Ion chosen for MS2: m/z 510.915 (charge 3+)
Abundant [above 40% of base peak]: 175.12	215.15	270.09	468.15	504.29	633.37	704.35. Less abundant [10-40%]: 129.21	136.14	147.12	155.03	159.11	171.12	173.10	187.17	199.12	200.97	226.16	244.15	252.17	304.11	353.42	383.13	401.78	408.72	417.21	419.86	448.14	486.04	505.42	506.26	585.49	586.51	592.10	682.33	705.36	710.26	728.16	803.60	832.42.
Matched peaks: 175.12 y(1); 215.15 a(2); 304.11 y(2); 417.21 y(3); 504.29 y(4); 505.42 y(4) 13C; 633.37 y(5); 704.35 y(6); 705.36 y(6) 13C; 710.26 b(7)-H2O; 728.16 b(7)
Potential peptides: {"ELPGDSEVAESLER": "99%"}
Modified residues: none
Elemental formula: C63H103N17O27
Explained intensity: 44%
Cleavages seen: 7 of 13

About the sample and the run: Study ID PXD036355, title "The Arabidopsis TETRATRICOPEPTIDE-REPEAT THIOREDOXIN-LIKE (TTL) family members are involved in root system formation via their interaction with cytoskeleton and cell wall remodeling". The specimen is from Arabidopsis thaliana. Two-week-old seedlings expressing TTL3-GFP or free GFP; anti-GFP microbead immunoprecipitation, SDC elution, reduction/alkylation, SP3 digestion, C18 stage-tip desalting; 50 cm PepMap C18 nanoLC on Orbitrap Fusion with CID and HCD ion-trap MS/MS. The enzyme used for digestion was trypsin. Run on Orbitrap Fusion. Fragment m/z values are accurate only to about 0.5.